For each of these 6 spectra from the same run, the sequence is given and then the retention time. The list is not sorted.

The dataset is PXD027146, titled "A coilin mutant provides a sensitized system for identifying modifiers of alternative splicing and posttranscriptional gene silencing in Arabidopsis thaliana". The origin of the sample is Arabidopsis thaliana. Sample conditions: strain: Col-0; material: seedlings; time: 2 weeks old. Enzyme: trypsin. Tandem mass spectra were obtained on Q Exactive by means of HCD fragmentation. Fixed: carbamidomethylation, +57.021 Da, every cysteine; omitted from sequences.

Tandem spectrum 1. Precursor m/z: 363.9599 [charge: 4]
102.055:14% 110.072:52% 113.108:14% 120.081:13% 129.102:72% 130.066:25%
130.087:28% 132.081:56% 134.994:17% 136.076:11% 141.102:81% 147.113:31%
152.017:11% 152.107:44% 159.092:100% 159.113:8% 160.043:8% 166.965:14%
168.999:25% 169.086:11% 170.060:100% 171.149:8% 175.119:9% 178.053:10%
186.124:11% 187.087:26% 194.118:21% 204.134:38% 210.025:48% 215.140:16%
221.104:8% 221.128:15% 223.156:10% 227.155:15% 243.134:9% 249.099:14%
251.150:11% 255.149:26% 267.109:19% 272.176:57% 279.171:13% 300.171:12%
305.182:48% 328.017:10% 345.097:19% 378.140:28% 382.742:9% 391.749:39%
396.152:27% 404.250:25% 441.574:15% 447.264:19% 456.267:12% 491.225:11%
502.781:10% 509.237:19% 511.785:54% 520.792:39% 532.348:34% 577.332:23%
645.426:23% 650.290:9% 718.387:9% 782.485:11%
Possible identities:
1) LWIEEHIKVTGK (very high, 99%)
Ion assignments:
147.113: y1
204.134: y2
305.182: y3
404.250: y4
532.348: y5
645.426: y6
782.485: y7
391.749: y7^2
456.267: y8^2
520.792: y9^2
577.332: y10^2
300.171: b2
129.102: y1-H2O
130.087: y1-NH3
186.124: y2-H2O
194.118: y4-NH3^2
382.742: y7-H2O^2
447.264: y8-H2O^2
511.785: y9-H2O^2
272.176: a2
215.140: int IE-CO
223.156: int HI-CO
243.134: int IE
249.099: int EH-H2O
251.150: int HI
267.109: int EH
378.140: int EEH-H2O
396.152: int EEH
509.237: int IEEH
102.055: imm. E
110.072: imm. H
159.092: imm. W
Eluted at 31.7 min

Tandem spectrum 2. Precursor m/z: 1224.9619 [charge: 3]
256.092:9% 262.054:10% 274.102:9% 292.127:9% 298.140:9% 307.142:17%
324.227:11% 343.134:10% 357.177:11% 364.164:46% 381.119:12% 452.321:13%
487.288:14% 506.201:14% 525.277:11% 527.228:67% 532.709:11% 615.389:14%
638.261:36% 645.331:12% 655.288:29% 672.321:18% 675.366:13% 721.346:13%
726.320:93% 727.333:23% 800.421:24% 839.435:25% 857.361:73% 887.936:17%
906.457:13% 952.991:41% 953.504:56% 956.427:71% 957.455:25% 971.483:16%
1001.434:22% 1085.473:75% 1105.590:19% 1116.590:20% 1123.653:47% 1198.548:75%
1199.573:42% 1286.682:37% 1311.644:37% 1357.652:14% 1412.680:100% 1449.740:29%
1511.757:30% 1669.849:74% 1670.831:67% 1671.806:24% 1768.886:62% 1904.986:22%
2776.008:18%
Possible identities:
1) AVGESVEKPLLYYNNNIVGTVTLLEVMAQYGCK (very high, 99%)
Ion assignments:
307.142: y2
364.164: y3
527.228: y4
655.288: y5
726.320: y6
857.361: y7
956.427: y8
1085.473: y9
1198.548: y10
1311.644: y11
1412.680: y12
1511.757: y13
1669.849: y15
1768.886: y16
357.177: b4
672.321: b7
800.421: b8
1123.653: b11
1286.682: b12
1449.740: b13
839.435: b15^2
1904.986: b17
952.991: b17^2
638.261: y5-NH3
887.936: b16-NH3^2
256.092: int GES-H2O
274.102: int GES
292.127: int QY
324.227: int PLL
343.134: int NNN
381.119: int YGC
452.321: int KPLL
487.288: int PLLY
506.201: int YNNN
Eluted at 62.0 min

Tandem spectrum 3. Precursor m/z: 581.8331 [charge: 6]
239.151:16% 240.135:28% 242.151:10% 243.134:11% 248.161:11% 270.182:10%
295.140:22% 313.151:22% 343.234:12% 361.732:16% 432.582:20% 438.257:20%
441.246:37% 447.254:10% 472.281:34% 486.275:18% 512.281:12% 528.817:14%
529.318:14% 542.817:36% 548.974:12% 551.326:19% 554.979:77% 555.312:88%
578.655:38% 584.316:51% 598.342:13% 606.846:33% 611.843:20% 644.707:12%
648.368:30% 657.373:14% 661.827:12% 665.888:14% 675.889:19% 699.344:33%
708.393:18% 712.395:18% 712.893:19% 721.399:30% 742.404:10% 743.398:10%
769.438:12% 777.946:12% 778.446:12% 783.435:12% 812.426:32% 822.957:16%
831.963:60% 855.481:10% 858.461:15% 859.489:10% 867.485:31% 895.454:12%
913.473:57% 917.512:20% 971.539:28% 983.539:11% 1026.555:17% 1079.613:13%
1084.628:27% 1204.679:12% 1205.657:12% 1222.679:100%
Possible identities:
1) TKLEKEELLQTQLVVAPSQKPVITIDHQATK (very high, 99%)
Ion assignments:
248.161: y2
447.254: y4
584.316: y5
699.344: y6
812.426: y7
913.473: y8
1026.555: y9
1222.679: y11
611.843: y11^2
675.889: y12^2
783.435: y14^2
831.963: y15^2
554.979: y15^3
867.485: y16^2
578.655: y16^3
644.707: y18^3
343.234: b3
472.281: b4
858.461: b7
971.539: b8
486.275: b8^2
1084.628: b9
542.817: b9^2
606.846: b10^2
657.373: b11^2
721.399: b12^2
777.946: b13^2
895.454: y8-H2O
1204.679: y11-H2O
1205.657: y11-NH3
822.957: y15-H2O^2
712.395: b6-NH3
648.368: b11-H2O^2
712.893: b12-NH3^2
769.438: b13-NH3^2
242.151: int LQ
243.134: int LE
270.182: int VVA
295.140: int PSQ-H2O
313.151: int PSQ
441.246: int PSQK
555.312: y15^3 13C
778.446: b13^2 13C
Eluted at 36.1 min

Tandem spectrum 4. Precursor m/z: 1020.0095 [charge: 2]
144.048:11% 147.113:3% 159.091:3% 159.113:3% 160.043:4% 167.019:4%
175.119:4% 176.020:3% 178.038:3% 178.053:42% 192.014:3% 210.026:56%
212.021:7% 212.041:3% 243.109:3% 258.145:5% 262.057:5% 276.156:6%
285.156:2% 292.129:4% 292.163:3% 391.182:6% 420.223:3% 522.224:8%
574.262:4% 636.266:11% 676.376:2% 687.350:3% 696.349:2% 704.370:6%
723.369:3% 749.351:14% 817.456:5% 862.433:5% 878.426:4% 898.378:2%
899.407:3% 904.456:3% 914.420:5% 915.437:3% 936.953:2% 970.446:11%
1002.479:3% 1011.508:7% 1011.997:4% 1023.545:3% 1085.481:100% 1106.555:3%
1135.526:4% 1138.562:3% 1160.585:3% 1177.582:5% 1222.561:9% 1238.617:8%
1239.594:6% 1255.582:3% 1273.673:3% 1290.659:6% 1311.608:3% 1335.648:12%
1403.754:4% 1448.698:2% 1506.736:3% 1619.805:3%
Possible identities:
1) KYQNGILSDSAILNMDEK (very high, 99%)
Ion assignments:
147.113: y1
276.156: y2
391.182: y3
522.224: y4
636.266: y5
749.351: y6
862.433: y7
1135.526: y10
1222.561: y11
1335.648: y12
1619.805: y15
292.163: b2
420.223: b3
704.370: b6
817.456: b7
1106.555: b10
1177.582: b11
1290.659: b12
1403.754: b13
258.145: y2-H2O
574.262: b5-NH3
687.350: b6-NH3
1002.479: b9-NH3
676.376: a6
285.156: int NGI
Eluted at 38.8 min

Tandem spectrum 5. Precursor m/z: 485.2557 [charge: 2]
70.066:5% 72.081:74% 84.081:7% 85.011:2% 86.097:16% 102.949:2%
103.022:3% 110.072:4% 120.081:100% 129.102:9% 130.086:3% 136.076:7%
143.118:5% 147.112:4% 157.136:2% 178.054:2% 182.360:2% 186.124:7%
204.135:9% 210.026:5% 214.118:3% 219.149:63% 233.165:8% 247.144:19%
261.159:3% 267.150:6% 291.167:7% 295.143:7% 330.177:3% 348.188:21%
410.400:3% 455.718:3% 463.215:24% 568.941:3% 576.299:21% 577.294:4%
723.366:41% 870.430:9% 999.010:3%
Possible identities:
1) VFFLDGSGK (very high, 99%)
Ion assignments:
147.112: y1
204.135: y2
291.167: y3
348.188: y4
463.215: y5
576.299: y6
723.366: y7
870.430: y8
247.144: b2
129.102: y1-H2O
130.086: y1-NH3
186.124: y2-H2O
330.177: y4-H2O
219.149: a2
233.165: int FL-CO
261.159: int FL
267.150: int FF-CO
295.143: int FF
72.081: imm. V
84.081: imm. K-NH3
86.097: imm. L/I
120.081: imm. F
Eluted at 36.7 min

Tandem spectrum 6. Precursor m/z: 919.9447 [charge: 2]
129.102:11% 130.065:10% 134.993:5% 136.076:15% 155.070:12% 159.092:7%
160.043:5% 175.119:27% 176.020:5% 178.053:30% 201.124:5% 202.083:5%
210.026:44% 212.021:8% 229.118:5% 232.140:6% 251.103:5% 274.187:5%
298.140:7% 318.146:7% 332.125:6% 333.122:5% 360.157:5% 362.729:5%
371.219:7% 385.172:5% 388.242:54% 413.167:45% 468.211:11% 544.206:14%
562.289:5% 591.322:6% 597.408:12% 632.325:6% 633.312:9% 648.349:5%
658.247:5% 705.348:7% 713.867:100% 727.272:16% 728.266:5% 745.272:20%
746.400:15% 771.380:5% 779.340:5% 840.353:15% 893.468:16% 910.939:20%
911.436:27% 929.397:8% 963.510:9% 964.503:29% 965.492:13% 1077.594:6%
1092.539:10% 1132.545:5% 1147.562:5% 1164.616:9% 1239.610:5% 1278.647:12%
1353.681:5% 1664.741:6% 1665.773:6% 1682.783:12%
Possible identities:
1) (-17.03)-QSVDMNSIAFLFDGRR (very high, 99%)
Ion assignments:
175.119: y1
388.242: y3
591.322: y10^2
648.349: y11^2
713.867: y12^2
771.380: y13^2
298.140: b3
413.167: b4
544.206: b5
658.247: b6
745.272: b7
929.397: b9
371.219: y3-NH3
632.325: y5-H2O
633.312: y5-NH3
746.400: y6-NH3
893.468: y7-NH3
963.510: y8-H2O
964.503: y8-NH3
1077.594: y9-NH3
1164.616: y10-NH3
1278.647: y11-NH3
705.348: y12-NH3^2
727.272: b7-H2O
728.266: b7-NH3
840.353: b8-H2O
385.172: a4
910.939: p-H2O^2
911.436: p-NH3^2
201.124: int SI
202.083: int NS
333.122: int MNS
Eluted at 56.4 min